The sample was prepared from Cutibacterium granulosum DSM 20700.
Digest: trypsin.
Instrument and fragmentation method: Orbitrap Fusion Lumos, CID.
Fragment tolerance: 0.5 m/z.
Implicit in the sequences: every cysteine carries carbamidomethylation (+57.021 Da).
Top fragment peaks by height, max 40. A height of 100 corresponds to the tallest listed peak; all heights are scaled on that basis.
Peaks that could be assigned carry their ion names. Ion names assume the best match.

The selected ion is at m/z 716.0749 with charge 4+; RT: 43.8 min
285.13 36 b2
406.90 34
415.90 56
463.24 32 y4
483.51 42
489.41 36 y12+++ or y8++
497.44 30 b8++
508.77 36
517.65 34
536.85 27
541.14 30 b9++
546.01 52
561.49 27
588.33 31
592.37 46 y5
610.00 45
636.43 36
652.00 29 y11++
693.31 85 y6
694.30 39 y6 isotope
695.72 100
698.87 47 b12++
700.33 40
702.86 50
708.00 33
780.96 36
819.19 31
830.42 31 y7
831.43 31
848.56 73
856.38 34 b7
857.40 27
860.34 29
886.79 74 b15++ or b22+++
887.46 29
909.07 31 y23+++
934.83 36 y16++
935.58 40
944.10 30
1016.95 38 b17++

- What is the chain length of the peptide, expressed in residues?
  24 residues in total.

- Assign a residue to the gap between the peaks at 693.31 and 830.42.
  Gap of 137.11 observed, consistent with residue mass 137.06 for histidine (H).

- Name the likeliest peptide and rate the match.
  HM(ox)TIWGNHSSTQYPDLFHTEVCGK
Posterior probability: 99%

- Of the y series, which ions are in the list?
  y4, y5, y6, y7, y11, y16 and y23.

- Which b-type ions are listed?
  b2, b7, b8, b9, b12 and b17.

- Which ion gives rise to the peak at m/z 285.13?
  The peak at m/z 285.13 is the ion b2, which here means the first 2 residues (HM), charge 1+.